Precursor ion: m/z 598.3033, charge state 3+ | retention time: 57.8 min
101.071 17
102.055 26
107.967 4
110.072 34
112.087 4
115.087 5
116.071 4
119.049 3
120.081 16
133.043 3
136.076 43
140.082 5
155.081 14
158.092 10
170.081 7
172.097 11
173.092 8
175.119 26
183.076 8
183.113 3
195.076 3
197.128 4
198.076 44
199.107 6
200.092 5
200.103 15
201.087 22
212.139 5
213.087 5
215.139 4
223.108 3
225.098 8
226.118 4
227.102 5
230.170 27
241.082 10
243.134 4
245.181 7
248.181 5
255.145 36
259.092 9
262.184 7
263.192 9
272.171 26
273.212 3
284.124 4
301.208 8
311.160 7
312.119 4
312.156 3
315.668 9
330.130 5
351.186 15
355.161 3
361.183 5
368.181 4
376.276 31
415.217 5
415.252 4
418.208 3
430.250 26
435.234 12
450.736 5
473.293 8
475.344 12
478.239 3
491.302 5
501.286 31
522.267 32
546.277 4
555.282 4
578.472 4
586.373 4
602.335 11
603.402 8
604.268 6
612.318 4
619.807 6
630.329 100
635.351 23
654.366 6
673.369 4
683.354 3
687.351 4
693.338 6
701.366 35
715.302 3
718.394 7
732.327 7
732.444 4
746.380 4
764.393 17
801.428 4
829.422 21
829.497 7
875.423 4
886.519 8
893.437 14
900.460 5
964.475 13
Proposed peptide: unidentified

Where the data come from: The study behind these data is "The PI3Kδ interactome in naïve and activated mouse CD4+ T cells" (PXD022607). The sample originates from Mus musculus. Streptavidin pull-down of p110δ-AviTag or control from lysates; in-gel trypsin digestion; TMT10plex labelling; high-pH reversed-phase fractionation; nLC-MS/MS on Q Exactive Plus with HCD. Experimental condition: material: CD4+ T cell blasts; extract: streptavidin affinity purification; mixed: p110δ-AviTag vs control pull-down, unstimulated vs TCR-stimulated. enzyme=trypsin. Data were collected with HCD fragmentation on Q Exactive Plus.